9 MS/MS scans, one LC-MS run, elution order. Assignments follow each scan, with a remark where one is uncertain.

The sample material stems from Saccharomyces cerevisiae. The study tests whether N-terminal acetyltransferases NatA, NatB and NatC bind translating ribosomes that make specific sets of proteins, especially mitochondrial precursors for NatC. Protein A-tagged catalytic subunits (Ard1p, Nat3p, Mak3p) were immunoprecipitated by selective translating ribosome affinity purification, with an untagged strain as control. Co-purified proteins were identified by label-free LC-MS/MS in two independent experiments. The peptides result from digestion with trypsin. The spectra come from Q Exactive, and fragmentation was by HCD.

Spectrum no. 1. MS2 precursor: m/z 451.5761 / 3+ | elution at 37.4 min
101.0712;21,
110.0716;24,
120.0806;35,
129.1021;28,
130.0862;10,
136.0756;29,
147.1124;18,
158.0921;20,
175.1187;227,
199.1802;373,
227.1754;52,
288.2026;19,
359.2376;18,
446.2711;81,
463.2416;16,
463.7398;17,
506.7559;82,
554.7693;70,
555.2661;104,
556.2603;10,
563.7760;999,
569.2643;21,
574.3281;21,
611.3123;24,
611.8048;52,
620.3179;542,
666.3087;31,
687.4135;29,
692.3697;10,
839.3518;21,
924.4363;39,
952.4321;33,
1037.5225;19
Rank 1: LLNISIQGSTER + a sodium ion in place of a proton (+21.982 Da) (site open) - 0.25 / ILQM(ox)GSGHTKHK - 0.25
Another sequence also explains some of the peaks.
Fragment matches for the first candidate:
101.0712  imm. Q
158.0921  y1-NH3
175.1187  y1
199.1802  a2
227.1754  b2
506.7559  y9++
554.7693  y10-H2O++
555.2661  y10-NH3++
563.7760  y10++
611.3123  y11-H2O++
611.8048  y11-NH3++
620.3179  y11++

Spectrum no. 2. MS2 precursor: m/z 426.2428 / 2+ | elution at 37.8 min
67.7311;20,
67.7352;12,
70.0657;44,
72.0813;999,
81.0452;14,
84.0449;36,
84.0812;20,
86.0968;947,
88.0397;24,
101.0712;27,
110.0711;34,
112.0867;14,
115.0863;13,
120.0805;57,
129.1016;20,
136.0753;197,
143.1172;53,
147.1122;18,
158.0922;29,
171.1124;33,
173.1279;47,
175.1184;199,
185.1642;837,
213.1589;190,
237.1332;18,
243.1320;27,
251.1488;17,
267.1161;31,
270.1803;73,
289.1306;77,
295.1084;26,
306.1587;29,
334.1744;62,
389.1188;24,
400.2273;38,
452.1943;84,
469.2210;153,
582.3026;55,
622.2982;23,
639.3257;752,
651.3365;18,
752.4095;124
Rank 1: VLGIYMR - 0.99
Precursor error: -2.9 ppm | Protein match: N-terminal acetyltransferase A complex subunit NAT1 (NAT1, P12945)
Fragment matches:
72.0813  imm. V
86.0968  imm. L/I
112.0867  imm. R-NH3
136.0753  imm. Y
143.1172  LG-CO internal
158.0922  y1-NH3
171.1124  LG internal
175.1184  y1
185.1642  a2
213.1589  b2
267.1161  YM-CO internal
270.1803  b3
289.1306  y2-NH3
295.1084  YM internal
306.1587  y2
334.1744  GIY internal
452.1943  y3-NH3
469.2210  y3
582.3026  y4
622.2982  y5-NH3
639.3257  y5
752.4095  y6

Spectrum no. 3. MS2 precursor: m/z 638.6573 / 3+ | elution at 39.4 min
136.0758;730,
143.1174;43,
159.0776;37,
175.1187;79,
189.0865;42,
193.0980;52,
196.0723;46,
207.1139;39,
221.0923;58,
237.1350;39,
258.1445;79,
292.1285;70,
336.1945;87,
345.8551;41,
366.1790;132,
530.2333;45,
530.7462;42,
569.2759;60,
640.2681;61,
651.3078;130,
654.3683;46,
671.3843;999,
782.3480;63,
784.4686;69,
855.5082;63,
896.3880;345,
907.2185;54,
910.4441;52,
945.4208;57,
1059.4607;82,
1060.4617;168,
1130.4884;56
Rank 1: VHEVADMNYAIPANTIR - 0.99
Precursor error: +1.8 ppm | Protein match: Eukaryotic translation initiation factor 3 subunit B (PRT1, P06103)
Fragment matches:
136.0758  imm. Y
175.1187  y1
237.1350  b2
336.1945  y6++
366.1790  b3
530.2333  b9++
651.3078  b6
654.3683  y6-NH3
671.3843  y6
782.3480  b7
784.4686  y7
855.5082  y8
896.3880  b8
1059.4607  b9
1130.4884  b10

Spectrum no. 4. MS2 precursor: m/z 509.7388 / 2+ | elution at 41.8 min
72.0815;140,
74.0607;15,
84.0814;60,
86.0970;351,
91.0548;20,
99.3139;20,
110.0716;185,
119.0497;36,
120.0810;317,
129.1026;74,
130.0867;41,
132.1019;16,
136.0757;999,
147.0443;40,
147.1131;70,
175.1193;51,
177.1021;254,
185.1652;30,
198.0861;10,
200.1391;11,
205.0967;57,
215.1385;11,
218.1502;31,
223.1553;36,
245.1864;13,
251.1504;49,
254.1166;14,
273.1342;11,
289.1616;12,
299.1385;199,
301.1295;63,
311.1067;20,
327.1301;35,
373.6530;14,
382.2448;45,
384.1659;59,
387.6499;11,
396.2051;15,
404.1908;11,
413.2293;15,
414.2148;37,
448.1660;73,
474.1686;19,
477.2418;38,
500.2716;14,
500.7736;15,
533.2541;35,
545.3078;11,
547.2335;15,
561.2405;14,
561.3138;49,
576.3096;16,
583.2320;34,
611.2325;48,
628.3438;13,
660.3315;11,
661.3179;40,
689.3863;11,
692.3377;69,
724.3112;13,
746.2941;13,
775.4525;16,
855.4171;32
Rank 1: YYM(ox)YHIL - 0.85
Precursor error: +0.1 ppm | Protein match: N-terminal acetyltransferase A complex catalytic subunit ARD1 (ARD1, P07347)
Fragment matches:
86.0970  imm. L/I
110.0716  imm. H
132.1019  y1
136.0757  imm. Y
223.1553  HI-CO internal
245.1864  y2
251.1504  HI internal
273.1342  YH-CO internal
299.1385  a2
301.1295  YH internal
311.1067  YM(ox) internal
327.1301  b2
382.2448  y3
387.6499  b5++
414.2148  YHI internal
448.1660  M(ox)YH internal
474.1686  b3
545.3078  y4
611.2325  YM(ox)YH internal
628.3438  y5-CH4SO
692.3377  y5

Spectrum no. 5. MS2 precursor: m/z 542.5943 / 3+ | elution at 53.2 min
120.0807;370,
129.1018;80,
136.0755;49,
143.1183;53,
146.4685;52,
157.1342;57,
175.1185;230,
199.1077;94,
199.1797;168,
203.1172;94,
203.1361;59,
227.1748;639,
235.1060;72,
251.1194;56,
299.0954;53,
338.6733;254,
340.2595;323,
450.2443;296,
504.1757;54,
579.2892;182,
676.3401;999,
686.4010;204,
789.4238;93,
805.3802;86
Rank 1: FDGSDNSILPEGAFR picked at isotope +1 - 0.90
Protein match: Ribosome quality control complex subunit 2 (RQC2, Q12532)
Fragment matches:
120.0807  imm. F
175.1185  y1
199.1797  IL-CO internal
227.1748  IL internal
235.1060  a2
338.6733  y6++
450.2443  y4
504.1757  b5-H2O
579.2892  y5
676.3401  y6
789.4238  y7

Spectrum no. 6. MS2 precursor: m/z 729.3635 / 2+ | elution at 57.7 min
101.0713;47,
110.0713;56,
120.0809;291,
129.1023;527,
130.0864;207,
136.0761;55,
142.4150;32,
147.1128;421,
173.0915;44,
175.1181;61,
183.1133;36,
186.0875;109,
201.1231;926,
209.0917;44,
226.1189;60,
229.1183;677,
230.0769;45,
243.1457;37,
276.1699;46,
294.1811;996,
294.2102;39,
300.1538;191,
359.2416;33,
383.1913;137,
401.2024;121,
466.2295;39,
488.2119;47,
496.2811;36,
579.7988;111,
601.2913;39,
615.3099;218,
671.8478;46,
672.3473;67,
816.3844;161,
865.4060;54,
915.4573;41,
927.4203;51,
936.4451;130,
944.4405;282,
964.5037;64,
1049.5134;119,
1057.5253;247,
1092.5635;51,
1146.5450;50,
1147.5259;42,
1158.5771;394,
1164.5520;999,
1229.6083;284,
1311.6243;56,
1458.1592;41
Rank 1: DLATLQSQIGDFK and a sodium ion in place of a proton (+21.982 Da), position not fixed by the fragments - 0.90
Protein match: N-terminal acetyltransferase A complex subunit NAT1 (NAT1, P12945)
Fragment matches:
101.0713  imm. Q
120.0809  imm. F
129.1023  y1-H2O
130.0864  y1-NH3
147.1128  y1
173.0915  AT internal
201.1231  a2
229.1183  b2
276.1699  y2-H2O
294.1811  y2
300.1538  b3
383.1913  b4-H2O
401.2024  b4
488.2119  y4
496.2811  b5-H2O
579.7988  y10++
601.2913  y5
615.3099  y11++
671.8478  y12++
672.3473  y12++ isotope
816.3844  y7
927.4203  y8-NH3
944.4405  y8
1057.5253  y9
1146.5450  b11-H2O
1147.5259  b11-NH3
1158.5771  y10
1164.5520  b11
1229.6083  y11
1311.6243  b12

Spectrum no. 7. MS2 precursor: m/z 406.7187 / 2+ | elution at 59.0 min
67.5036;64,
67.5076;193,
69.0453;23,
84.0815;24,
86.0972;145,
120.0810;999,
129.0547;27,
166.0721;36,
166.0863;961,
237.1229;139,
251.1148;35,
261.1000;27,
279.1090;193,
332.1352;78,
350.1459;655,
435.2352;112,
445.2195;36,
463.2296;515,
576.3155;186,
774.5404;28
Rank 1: unidentified

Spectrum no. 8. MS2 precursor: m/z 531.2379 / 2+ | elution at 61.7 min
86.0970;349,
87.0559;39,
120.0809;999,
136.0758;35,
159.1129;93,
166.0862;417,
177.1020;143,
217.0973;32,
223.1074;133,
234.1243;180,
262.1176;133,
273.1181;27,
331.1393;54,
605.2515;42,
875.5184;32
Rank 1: NFSATGNFGF - 0.70
Fragment matches:
87.0559  a1
120.0809  imm. F
166.0862  y1
223.1074  y2
234.1243  a2
262.1176  b2
273.1181  TGN internal
331.1393  b3-H2O

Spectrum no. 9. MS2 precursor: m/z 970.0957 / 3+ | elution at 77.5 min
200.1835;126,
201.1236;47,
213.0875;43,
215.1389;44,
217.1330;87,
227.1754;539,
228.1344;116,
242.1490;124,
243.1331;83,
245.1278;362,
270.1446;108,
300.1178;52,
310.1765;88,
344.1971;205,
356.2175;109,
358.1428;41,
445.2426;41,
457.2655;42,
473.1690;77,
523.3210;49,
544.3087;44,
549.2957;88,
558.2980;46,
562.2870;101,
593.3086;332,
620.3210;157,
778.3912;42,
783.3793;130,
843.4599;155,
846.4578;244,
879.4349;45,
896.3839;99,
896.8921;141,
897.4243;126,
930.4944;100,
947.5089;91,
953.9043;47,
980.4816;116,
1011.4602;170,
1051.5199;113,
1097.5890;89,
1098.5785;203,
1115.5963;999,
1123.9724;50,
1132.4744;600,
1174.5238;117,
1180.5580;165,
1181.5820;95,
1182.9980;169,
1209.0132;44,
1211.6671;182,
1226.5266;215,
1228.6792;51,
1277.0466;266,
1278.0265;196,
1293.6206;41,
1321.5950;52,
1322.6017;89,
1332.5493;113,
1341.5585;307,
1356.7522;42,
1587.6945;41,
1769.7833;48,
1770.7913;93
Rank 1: LIETSTPMEDFATEFYNNYSMQVR with a sodium ion in place of a proton (+21.982 Da) (unlocalised) - 0.90
Protein match: N-terminal acetyltransferase A complex subunit NAT1 (NAT1, P12945)
Fragment matches:
227.1754  b2
356.2175  b3
358.1428  PME internal
457.2655  b4
473.1690  PMED internal
620.3210  y5
783.3793  y6
896.3839  y14++
896.8921  y14++ isotope
897.4243  y7
953.9043  y15++
1011.4602  y8
1123.9724  y18-NH3++
1132.4744  y18++
1174.5238  y9
1182.9980  y19++
1226.5266  y20++
1277.0466  y21++
1321.5950  y10
1332.5493  y22-H2O++
1341.5585  y22++
1587.6945  b14